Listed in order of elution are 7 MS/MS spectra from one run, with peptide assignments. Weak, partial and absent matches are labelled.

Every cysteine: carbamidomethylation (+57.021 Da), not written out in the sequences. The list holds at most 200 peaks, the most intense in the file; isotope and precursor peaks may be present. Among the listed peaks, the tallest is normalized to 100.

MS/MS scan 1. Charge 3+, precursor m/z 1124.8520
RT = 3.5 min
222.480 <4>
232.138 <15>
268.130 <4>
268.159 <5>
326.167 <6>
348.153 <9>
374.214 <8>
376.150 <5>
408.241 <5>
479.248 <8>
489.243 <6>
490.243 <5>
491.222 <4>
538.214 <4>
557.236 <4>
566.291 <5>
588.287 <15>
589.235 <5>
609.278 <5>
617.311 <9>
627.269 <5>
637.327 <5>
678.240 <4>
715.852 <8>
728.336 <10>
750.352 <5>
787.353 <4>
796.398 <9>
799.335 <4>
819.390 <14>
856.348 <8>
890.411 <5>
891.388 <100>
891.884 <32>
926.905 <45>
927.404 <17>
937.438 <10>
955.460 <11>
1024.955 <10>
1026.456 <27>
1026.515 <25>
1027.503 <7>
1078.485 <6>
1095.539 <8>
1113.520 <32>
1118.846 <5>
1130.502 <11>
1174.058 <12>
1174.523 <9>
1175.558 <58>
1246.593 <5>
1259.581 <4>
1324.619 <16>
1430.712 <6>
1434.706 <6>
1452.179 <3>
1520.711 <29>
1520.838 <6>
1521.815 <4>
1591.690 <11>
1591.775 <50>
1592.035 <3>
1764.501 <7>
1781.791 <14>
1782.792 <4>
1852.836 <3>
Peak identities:
- y18 2+, 891.388
- y12, 1175.558
- b17, 1591.775
- y19 2+, 926.905
- b12, 1113.520
- y18 2+ 13C, 891.884
- b16, 1520.711
- y19 2+ 13C, 927.404
- b14, 1324.619
- y2, 232.138
- y12 2+, 588.287
- y18, 1781.791
- y8, 819.390
- b10, 955.460
- y23 2+, 1130.502
- y21 2+, 1024.955
- b10-H2O, 937.438
- y6, 617.311
- y4, 374.214
- y15 2+, 715.852
- y15, 1430.712
- y5, 489.243
- y16-H3PO4 2+, 750.352
- b7, 627.269
- parent-H2O 3+, 1118.846
- y13, 1246.593
- b6-H2O, 538.214
- y16 2+, 799.335
- y18 13C, 1782.792
- y19, 1852.836
Possible identities:
1. APANDSATQVASPNPVAPSS(+79.97)PSAPTSATTQDAAGR | good, 85%
2. other | speculative, 15%

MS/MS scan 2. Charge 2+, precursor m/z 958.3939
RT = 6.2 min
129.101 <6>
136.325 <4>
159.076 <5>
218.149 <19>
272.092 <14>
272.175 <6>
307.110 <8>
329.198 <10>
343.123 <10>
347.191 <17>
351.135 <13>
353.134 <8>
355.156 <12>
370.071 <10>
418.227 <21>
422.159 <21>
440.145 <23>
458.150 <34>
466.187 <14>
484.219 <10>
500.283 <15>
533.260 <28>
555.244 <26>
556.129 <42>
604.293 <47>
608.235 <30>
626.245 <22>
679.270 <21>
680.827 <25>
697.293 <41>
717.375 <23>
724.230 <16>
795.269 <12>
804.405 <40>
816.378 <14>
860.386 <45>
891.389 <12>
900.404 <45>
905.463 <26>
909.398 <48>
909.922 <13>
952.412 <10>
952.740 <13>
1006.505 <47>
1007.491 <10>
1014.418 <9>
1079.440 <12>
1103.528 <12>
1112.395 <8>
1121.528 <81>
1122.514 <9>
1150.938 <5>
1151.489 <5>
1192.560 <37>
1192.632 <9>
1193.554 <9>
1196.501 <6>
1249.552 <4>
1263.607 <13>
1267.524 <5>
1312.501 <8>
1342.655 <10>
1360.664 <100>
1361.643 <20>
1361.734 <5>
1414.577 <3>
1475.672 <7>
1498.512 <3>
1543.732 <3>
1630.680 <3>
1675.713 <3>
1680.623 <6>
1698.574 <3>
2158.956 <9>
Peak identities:
- y14, 1360.664
- y11, 1121.528
- parent-H3PO4 2+, 909.398
- y10, 1006.505
- y6, 604.293
- b5, 556.129
- y8, 804.405
- y12, 1192.560
- b5-H3PO4, 458.150
- y5, 533.260
- y9, 905.463
- y14 2+, 680.827
- y7, 717.375
- b7-H3PO4, 626.245
- y4, 418.227
- y2, 218.149
- y3, 347.191
- b7, 724.230
- y17-H3PO4 2+, 816.378
- y13, 1263.607
- b8, 795.269
- y11-H2O, 1103.528
- b4-H3PO4, 343.123
- y14-H2O, 1342.655
- b11-H3PO4, 1014.418
- y12 13C, 1193.554
- b11, 1112.395
- b13, 1312.501
- y15, 1475.672
- y1-H2O, 129.101
- b17-H2O, 1680.623
- a2, 159.076
Possible identities:
1. DASS(+79.97)DPAADTTSLADAEAK | fair, 70%
2. DAS(+79.97)SDPAADTTSLADAEAK | speculative, 25%

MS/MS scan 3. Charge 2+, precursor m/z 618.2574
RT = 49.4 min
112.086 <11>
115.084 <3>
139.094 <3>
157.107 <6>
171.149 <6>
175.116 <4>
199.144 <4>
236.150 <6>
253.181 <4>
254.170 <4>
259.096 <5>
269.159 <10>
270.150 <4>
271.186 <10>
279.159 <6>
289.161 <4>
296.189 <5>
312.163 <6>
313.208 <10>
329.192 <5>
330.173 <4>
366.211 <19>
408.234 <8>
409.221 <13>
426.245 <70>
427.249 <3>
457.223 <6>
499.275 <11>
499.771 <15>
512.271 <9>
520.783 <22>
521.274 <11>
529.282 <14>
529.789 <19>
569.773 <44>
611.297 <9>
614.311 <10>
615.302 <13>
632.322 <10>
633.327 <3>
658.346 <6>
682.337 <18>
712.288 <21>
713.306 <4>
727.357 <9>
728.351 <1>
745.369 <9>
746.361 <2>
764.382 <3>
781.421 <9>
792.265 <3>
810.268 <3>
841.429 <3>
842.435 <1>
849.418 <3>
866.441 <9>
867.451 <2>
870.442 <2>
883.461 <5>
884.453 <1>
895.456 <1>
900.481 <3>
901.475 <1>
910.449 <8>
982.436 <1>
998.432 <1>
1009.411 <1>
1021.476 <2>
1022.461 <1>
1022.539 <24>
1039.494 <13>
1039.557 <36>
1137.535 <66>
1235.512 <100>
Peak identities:
- parent, 1235.512
- y4, 426.245
- b5-H3PO4, 712.288
- y4-NH3, 409.221
- R-NH3 immonium, 112.086
- b2, 313.208
- y4-H2O, 408.234
- y3-NH3, 312.163
- y1-H2O, 157.107
- y3, 329.192
- y1, 175.116
- y4 13C, 427.249
- b5, 810.268
Possible identities:
1. RRS(+79.97)YS(+79.97)PPGR | tentative, 60%
2. RRSY(+79.97)S(+79.97)PPGR | speculative, 35%

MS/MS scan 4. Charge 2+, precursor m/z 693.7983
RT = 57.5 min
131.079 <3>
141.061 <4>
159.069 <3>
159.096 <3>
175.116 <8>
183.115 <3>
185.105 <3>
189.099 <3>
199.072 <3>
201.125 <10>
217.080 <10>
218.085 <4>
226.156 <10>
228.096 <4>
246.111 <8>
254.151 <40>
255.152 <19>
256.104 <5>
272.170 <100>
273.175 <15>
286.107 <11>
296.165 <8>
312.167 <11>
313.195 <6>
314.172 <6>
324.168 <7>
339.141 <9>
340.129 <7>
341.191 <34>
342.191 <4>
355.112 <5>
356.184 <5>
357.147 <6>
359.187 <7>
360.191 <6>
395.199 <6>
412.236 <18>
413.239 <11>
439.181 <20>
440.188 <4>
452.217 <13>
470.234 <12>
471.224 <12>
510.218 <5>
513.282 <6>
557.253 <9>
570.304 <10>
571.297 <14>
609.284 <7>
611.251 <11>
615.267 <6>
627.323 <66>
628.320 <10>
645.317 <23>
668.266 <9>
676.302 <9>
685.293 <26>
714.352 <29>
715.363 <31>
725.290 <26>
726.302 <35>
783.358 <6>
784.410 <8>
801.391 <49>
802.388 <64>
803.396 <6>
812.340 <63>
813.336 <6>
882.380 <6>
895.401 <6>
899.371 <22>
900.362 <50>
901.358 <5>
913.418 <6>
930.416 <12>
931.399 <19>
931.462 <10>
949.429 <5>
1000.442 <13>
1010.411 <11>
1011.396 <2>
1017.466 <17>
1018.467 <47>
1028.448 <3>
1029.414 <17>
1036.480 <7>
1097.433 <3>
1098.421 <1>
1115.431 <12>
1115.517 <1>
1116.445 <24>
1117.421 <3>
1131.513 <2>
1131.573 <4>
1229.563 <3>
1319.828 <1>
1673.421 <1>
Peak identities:
- y2, 272.170
- y7-H3PO4, 627.323
- y8, 812.340
- y9-H3PO4, 801.391
- b3-H2O, 254.151
- y3-H3PO4, 341.191
- y8-H3PO4, 714.352
- y7, 725.290
- parent-NH3 2+, 685.293
- y9, 899.371
- y4-H3PO4, 412.236
- b12-H3PO4, 1017.466
- y2 13C, 273.175
- b11-H2O, 930.416
- b12, 1115.431
- y10-H2O, 1010.411
- y4-H3PO4 13C, 413.239
- y5, 611.251
- internal-SE, 217.080
- y6-H3PO4, 570.304
- b6-H2O, 557.253
- y6, 668.266
- y1, 175.116
- b4, 359.187
- y5-H3PO4, 513.282
- y3-H3PO4 13C, 342.191
- b12-H2O, 1097.433
- a2, 131.079
- internal-SE-H2O, 199.072
- y10-NH3, 1011.396
- y11-NH3, 1098.421
Possible identities:
1. GTLSESSGGTAS(+79.97)PR | firm, 99%

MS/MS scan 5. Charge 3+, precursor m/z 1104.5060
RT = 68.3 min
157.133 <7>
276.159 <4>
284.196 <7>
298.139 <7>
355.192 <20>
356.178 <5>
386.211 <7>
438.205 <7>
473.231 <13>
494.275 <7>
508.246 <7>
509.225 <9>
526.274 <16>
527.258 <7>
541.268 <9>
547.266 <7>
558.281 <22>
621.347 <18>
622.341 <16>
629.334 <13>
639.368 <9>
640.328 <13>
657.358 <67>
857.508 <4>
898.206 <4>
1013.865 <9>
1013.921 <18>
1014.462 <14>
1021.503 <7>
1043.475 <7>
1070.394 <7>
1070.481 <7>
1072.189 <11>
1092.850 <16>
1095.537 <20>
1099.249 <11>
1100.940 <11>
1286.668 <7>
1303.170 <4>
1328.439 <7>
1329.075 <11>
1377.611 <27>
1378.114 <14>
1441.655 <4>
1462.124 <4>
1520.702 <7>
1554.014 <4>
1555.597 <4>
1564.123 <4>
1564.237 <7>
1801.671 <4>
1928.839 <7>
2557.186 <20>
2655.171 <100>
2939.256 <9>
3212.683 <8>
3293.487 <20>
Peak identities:
- y24, 2655.171
- b7, 657.358
- y25 2+, 1377.611
- b6, 558.281
- b4-H2O, 355.192
- y24-H3PO4, 2557.186
- y18 2+, 1013.921
- y25 2+ 13C, 1378.114
- internal-PAEFAL, 629.334
- b7-NH3, 640.328
- b6-NH3, 541.268
- y27, 2939.256
- y19 2+, 1070.481
- a2, 157.133
- internal-PAE, 298.139
- y5, 547.266
- y28 2+, 1520.702
- y18-H3PO4, 1928.839
- y2, 276.159
- y26 2+, 1441.655
- y16, 1801.671
Possible identities:
1. ALSTGQVPAEFALPKPDTNMAEAS(+79.97)EEAEAEK | fair, 80%
2. ALSTGQVPAEFALPKPDT(+79.97)NMAEASEEAEAEK | speculative, 10%

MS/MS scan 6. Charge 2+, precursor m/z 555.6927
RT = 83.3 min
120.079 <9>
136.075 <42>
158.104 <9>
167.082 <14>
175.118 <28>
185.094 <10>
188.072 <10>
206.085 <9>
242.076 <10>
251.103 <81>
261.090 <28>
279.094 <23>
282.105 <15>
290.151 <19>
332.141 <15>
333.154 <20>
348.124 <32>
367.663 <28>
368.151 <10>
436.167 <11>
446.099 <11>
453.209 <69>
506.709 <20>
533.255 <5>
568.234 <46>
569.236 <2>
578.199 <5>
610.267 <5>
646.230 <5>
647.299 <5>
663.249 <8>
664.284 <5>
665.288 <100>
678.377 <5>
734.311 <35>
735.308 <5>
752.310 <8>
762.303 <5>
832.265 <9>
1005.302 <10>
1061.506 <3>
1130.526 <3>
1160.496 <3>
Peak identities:
- y5, 665.288
- a2, 251.103
- y3, 453.209
- y4, 568.234
- Y immonium, 136.075
- y6-H3PO4, 734.311
- b3-H3PO4, 348.124
- y6-H3PO4 2+, 367.663
- y1, 175.118
- b2-H2O, 261.090
- b2, 279.094
- parent-H3PO4 2+, 506.709
- y5 2+, 333.154
- y2, 290.151
- b3, 446.099
- y6-H3PO4 13C, 735.308
- y4 13C, 569.236
Possible identities:
1. DYS(+79.97)PDYDR | firm, 99%

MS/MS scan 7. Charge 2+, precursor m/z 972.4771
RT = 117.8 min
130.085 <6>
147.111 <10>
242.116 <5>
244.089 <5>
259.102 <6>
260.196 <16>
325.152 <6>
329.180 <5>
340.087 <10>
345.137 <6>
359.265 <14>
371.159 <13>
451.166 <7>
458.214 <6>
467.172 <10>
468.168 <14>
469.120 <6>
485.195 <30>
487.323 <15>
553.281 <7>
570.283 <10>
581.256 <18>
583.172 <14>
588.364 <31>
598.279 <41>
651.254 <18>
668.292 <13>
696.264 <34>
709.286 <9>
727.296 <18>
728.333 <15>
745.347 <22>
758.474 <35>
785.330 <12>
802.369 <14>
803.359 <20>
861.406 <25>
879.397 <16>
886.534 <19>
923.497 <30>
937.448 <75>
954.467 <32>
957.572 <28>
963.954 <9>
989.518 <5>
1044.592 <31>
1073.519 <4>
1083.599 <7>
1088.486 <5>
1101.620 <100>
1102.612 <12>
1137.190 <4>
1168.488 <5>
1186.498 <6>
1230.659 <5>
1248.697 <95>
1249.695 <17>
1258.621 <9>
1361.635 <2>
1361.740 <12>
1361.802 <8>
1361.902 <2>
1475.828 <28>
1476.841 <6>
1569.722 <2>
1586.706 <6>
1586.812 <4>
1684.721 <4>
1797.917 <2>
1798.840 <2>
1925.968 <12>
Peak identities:
- y11, 1101.620
- y12, 1248.697
- b6-H3PO4, 598.279
- y7, 758.474
- b6, 696.264
- y5, 588.364
- y10, 1044.592
- b5-H3PO4, 485.195
- parent-H3PO4 2+, 923.497
- y14, 1475.828
- y9, 957.572
- b7-H3PO4, 745.347
- y8, 886.534
- y12 13C, 1249.695
- y2, 260.196
- y4, 487.323
- b8-H3PO4, 802.369
- y3, 359.265
- b5, 583.172
- b4-H3PO4, 371.159
- y1, 147.111
- b3, 340.087
- parent-NH3 2+, 963.954
- b13-H3PO4, 1258.621
- y13, 1361.802
- y11-H2O, 1083.599
- y1-NH3, 130.085
- internal-TEN, 345.137
- b11, 1186.498
- y14 13C, 1476.841
- b3-H3PO4, 242.116
- internal-TQV, 329.180
- b11-H3PO4, 1088.486
- b11-H2O, 1168.488
- y12-H2O, 1230.659
- b16-H3PO4, 1586.812
- b16, 1684.721
Possible identities:
1. S(+79.97)ATENIFGSAQGLTQVLK | good, 85%
2. SAT(+79.97)ENIFGSAQGLTQVLK | speculative, 15%

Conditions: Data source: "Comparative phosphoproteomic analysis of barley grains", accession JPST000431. The study asks how abscisic acid signalling through protein phosphorylation changes during after-ripening, when barley seed dormancy is lost. Phosphoproteomes of embryos from barley grains were compared. Recorded for this sample: organism: Hordeum vulgare; material: seed embryo; extract: phosphopeptide enrichment (HAMMOC). enzyme=trypsin. Spectra were acquired on TripleTOF 5600.